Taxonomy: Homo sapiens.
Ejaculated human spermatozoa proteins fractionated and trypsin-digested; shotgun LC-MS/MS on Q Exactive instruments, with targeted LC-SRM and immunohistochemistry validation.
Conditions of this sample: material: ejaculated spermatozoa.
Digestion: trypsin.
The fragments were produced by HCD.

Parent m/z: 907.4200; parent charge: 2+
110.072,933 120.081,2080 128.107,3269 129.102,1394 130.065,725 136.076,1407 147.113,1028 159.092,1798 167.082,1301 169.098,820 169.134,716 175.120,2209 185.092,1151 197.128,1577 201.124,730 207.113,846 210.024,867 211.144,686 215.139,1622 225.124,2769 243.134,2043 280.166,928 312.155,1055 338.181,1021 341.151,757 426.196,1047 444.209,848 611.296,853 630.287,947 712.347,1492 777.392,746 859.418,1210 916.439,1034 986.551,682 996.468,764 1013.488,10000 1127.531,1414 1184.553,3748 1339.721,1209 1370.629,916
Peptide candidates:
1) (+42.01)-ISSNWGNPGFTC(+57.02)LYR - 99%
Formula: C81H116N22O24S; Calculated mass: 1812.8254 Da; Precursor mass error: +0.1 ppm; Explained intensity: 72%; Backbone bonds with an ion: 11 of 14; Protein match: SUN domain-containing protein 5 (SUN5, Q8TC36); Location: 342-356; Organism: Homo sapiens; Order not fixed by the main ion series: I1-S2, S3-N4, C12-L13
Assignments: imm F 120.081; a1 128.107; imm Y 136.076; imm W 159.092; y1 175.120; a2 215.139; b2-H2O 225.124; b2 243.134; b3-H2O 312.155; y2 338.181; b4-H2O 426.196; b4 444.209; y4 611.296; b5 630.287; y5 712.347; y6 859.418; y7 916.439; y8-NH3 996.468; y8 1013.488; y9 1127.531; y10 1184.553; y11 1370.629